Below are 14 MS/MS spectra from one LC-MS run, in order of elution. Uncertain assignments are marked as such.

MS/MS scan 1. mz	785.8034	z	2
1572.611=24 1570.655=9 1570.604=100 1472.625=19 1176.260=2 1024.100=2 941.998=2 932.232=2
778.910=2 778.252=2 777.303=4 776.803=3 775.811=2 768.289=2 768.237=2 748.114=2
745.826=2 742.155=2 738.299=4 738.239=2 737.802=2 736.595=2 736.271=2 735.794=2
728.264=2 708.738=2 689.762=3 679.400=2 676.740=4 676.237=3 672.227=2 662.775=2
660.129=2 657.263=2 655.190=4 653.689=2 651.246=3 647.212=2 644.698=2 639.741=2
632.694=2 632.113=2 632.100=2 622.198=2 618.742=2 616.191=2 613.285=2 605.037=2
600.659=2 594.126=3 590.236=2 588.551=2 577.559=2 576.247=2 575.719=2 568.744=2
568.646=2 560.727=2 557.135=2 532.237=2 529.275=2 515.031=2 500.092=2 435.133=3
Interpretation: no reliable match

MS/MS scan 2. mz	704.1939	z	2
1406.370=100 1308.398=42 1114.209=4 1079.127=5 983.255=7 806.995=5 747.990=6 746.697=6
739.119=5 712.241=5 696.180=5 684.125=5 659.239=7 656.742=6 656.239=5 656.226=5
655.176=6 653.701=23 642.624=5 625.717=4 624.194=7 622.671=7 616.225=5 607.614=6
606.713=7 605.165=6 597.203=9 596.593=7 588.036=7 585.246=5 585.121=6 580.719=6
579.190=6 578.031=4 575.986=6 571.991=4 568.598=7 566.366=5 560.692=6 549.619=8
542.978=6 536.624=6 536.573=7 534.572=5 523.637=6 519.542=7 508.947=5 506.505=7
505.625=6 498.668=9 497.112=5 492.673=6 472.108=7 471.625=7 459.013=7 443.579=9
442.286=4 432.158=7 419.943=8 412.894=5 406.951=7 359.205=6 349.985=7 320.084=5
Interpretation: not identified

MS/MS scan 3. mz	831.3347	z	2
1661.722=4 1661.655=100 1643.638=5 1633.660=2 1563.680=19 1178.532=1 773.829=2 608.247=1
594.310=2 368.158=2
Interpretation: DHPS(+79.97)DPSGKSLS(+79.97)FK (prob. 15%); DHPS(+79.97)DPSGKS(+79.97)LSFK (prob. 15%); DHPS(+79.97)DPS(+79.97)GKSLSFK (prob. 5%); DHPSDPSGKS(+79.97)LS(+79.97)FK (prob. 5%)
Fragment annotation (first sequence): 1661.655: parent | 773.829: y13++

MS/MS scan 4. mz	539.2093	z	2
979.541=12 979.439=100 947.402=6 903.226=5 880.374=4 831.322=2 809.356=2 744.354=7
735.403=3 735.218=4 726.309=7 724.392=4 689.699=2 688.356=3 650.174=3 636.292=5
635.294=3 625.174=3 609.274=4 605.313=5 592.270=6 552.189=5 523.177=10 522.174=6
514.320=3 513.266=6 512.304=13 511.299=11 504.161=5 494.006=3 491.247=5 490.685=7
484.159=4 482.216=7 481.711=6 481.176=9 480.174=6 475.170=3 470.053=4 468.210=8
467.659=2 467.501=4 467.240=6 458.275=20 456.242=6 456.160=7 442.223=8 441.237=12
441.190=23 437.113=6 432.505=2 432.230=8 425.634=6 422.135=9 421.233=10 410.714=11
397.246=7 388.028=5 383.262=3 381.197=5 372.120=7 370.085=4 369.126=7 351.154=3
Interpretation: no reliable match

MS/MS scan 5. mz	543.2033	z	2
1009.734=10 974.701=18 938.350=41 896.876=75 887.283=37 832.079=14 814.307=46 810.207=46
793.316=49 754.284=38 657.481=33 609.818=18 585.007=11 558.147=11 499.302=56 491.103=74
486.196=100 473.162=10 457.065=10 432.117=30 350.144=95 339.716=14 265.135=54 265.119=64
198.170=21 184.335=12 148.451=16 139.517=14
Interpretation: no reliable match

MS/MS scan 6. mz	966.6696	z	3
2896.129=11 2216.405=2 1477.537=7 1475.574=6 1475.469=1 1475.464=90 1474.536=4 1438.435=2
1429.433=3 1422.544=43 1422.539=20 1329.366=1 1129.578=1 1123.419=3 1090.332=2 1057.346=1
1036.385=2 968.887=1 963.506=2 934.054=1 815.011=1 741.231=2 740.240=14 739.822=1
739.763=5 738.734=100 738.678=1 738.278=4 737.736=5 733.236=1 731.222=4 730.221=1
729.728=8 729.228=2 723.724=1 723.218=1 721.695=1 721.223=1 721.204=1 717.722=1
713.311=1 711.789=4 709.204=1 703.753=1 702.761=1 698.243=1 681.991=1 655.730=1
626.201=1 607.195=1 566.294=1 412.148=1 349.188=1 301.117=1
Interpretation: no reliable match

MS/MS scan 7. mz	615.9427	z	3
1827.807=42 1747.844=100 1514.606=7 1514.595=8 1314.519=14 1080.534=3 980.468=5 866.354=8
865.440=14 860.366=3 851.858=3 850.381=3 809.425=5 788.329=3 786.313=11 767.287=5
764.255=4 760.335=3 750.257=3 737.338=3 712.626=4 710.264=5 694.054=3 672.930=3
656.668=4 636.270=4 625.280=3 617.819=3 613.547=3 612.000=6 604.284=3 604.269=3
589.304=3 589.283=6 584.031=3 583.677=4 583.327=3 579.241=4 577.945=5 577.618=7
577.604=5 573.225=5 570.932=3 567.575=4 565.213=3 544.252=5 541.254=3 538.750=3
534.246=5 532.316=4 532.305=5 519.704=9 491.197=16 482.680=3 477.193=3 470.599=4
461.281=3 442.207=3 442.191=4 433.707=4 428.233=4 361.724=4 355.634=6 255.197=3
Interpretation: no reliable match

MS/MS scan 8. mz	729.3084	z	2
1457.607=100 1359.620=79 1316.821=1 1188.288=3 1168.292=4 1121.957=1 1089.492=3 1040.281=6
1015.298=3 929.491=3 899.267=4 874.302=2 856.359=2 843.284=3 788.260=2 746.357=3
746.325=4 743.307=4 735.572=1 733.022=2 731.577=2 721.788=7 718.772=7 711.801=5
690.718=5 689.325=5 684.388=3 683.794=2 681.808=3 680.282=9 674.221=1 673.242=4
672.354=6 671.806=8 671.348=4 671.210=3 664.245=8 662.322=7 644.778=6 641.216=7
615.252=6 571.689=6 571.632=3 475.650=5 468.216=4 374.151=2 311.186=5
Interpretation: EDQLEYQEEM(+15.99)K (prob. 35%)
Fragment annotation: 1457.607: parent | 680.282: y5 | 615.252: b5 | 468.216: b4-H2O

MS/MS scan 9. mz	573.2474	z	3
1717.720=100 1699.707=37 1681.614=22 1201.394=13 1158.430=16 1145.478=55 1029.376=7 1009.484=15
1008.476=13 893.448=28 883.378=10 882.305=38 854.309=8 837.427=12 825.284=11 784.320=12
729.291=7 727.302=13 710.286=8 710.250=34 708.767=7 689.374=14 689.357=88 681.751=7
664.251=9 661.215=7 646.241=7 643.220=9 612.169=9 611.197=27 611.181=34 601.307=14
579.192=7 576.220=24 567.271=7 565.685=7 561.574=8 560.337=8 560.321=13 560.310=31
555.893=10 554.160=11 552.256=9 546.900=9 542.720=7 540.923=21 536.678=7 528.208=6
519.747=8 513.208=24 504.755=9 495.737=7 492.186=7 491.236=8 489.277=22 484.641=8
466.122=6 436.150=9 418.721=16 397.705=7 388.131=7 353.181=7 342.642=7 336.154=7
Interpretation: unidentified

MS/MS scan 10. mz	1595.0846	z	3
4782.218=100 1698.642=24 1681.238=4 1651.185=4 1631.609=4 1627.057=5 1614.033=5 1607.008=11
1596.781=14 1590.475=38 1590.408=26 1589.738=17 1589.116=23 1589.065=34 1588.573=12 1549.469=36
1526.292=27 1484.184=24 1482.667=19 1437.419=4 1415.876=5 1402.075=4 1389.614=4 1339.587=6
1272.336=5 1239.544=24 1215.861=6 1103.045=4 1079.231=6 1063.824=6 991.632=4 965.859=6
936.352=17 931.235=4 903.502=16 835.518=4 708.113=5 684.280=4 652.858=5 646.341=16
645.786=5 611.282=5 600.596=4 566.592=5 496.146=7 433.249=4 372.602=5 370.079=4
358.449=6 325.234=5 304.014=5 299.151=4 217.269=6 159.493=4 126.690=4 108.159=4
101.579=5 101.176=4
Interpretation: no peptide assigned

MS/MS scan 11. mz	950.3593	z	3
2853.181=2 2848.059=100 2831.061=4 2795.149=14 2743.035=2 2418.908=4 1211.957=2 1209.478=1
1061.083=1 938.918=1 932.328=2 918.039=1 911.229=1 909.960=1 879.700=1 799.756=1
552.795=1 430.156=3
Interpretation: unidentified

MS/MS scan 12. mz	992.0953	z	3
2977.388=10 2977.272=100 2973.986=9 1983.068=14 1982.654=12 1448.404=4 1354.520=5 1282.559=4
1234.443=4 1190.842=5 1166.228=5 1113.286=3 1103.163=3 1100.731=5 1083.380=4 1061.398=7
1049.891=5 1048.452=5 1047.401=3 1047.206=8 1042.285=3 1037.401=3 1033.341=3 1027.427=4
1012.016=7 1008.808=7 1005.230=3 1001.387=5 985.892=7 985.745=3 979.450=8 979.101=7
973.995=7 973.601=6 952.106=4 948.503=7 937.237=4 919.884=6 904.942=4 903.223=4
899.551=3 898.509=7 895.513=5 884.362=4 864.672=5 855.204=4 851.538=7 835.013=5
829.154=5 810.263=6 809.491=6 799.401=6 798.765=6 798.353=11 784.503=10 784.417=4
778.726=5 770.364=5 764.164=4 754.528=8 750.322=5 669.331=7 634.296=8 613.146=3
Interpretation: no peptide assigned

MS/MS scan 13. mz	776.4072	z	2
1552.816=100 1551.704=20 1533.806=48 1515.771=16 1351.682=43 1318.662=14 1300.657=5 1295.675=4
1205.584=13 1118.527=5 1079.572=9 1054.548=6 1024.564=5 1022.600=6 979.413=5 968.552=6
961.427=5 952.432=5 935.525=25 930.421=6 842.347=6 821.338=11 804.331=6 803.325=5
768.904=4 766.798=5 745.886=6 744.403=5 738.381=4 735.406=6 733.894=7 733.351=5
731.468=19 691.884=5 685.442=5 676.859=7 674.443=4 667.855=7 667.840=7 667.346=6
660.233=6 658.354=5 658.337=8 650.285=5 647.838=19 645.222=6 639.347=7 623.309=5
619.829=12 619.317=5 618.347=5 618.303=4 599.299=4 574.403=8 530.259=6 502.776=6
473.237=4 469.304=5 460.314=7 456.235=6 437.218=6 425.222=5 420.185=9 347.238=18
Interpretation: no reliable match

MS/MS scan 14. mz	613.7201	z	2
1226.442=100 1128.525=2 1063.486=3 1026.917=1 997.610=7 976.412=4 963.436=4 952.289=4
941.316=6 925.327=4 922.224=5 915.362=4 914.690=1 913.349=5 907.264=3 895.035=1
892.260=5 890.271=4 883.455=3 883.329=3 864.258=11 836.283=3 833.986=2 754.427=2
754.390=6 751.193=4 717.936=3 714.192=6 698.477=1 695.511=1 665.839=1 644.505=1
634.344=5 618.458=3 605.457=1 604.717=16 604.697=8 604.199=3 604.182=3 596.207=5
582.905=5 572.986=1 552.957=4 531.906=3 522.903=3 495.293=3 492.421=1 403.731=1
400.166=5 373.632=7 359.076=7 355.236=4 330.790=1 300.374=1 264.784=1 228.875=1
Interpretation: no confident match

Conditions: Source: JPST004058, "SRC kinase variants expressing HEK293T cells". The sample derives from Homo sapiens. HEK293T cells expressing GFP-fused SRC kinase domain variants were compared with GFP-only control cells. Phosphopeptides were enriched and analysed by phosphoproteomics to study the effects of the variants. The sample: strain: HEK293T; material: cell lysate; extract: TiO2 phosphopeptide enrichment. The enzyme used for digestion was trypsin.